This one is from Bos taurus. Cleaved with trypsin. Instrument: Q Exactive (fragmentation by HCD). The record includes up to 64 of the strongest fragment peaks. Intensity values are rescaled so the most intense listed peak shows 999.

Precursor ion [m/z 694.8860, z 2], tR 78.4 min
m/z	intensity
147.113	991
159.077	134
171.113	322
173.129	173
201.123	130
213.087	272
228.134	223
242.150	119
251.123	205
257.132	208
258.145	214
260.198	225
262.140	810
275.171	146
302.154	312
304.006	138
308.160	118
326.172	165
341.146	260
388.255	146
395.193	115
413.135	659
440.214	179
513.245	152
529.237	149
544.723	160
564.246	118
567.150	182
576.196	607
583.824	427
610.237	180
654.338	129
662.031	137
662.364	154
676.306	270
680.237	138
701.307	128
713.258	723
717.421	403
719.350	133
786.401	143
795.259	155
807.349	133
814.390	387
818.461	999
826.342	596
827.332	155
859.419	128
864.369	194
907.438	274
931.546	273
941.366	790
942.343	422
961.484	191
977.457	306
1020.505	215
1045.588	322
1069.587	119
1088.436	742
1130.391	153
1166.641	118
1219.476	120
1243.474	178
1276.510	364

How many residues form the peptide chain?
12 amino acid residues.

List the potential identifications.
* ETLNLTSELLQK (high, 99%)

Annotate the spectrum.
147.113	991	y_1
159.077	134	?
171.113	322	?
173.129	173	?
201.123	130	?
213.087	272	b_2-H2O
228.134	223	?
242.150	119	?
251.123	205	?
257.132	208	?
258.145	214	y_2-NH3
260.198	225	?
262.140	810	?
275.171	146	y_2
302.154	312	?
304.006	138	?
308.160	118	?
326.172	165	b_3-H2O
341.146	260	?
388.255	146	y_3
395.193	115	?
413.135	659	?
440.214	179	b_4-H2O
513.245	152	?
529.237	149	?
544.723	160	?
564.246	118	?
567.150	182	?
576.196	607	?
583.824	427	?
610.237	180	?
654.338	129	?
662.031	137	?
662.364	154	?
676.306	270	?
680.237	138	?
701.307	128	?
713.258	723	?
717.421	403	y_6
719.350	133	?
786.401	143	?
795.259	155	?
807.349	133	?
814.390	387	?
818.461	999	y_7
826.342	596	?
827.332	155	?
859.419	128	?
864.369	194	?
907.438	274	?
931.546	273	y_8
941.366	790	?
942.343	422	?
961.484	191	?
977.457	306	?
1020.505	215	?
1045.588	322	y_9
1069.587	119	?
1088.436	742	?
1130.391	153	?
1166.641	118	?
1219.476	120	?
1243.474	178	?
1276.510	364	?

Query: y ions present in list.
y1, y2, y3, y6, y7, y8 and y9.

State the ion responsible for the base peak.
m/z 818.461 is labelled y_7, which refers to the last 7 residues (TSELLQK), charge 1+.